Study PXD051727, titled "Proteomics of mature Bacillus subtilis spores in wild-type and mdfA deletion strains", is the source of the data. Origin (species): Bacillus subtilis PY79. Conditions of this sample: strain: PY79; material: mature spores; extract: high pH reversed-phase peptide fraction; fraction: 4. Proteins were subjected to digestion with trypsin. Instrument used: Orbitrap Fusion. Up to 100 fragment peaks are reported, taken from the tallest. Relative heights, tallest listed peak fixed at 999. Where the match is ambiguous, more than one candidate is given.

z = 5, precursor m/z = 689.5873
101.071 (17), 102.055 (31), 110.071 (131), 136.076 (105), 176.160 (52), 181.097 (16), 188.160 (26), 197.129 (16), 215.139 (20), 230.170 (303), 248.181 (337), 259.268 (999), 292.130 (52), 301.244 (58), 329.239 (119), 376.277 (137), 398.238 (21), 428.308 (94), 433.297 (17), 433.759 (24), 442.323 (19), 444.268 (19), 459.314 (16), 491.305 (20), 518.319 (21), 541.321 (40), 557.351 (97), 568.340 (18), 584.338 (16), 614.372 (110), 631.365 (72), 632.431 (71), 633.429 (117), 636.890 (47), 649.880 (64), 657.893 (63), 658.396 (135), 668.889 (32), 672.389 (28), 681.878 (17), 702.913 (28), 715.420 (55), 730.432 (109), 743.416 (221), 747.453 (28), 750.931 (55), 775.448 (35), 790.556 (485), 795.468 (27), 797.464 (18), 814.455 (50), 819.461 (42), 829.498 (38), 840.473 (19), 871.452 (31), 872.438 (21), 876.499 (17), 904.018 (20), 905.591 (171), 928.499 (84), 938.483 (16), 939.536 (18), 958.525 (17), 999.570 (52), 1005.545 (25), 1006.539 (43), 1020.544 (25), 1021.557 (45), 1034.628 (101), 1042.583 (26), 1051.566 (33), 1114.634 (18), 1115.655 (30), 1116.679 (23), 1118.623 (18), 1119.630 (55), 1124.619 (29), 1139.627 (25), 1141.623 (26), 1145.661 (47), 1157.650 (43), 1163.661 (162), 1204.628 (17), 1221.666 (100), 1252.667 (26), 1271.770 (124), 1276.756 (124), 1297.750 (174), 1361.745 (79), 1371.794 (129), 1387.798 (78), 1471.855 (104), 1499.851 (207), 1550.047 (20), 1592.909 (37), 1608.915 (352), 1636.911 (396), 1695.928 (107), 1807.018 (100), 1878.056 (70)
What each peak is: y1+ +K[TMT6plex] (376.28), y3+ +GK[TMT6plex] (790.56), y10++ (819.46), b2+ +TK[TMT6plex] (459.31), b4++ +VV (329.24), b10+ (1157.65), b12+ +IT (1371.79), b13+ +Q (1499.85), b14+ +H (1636.91), b16+ +IG (1807.02), b16++ (904.02), b17+ +A (1878.06), b17++ (939.54), b20++ +YQI (1141.62), y6-NH3+ (1145.66), y9-NH3++ (775.45), y17-H2O++ (1163.66), b10-H2O+ (1139.63), a13+ (1471.86), a14+ (1608.92), imm. Q (101.07), imm. E (102.06), imm. H (110.07), imm. Y (136.08)
Proposed sequence: TK[TMT6plex]VVEGEAGGITQHIGAYQIEENGK[TMT6plex]K[TMT6plex]
ID confidence: 50%
Measured neutral mass: 3442.900 Da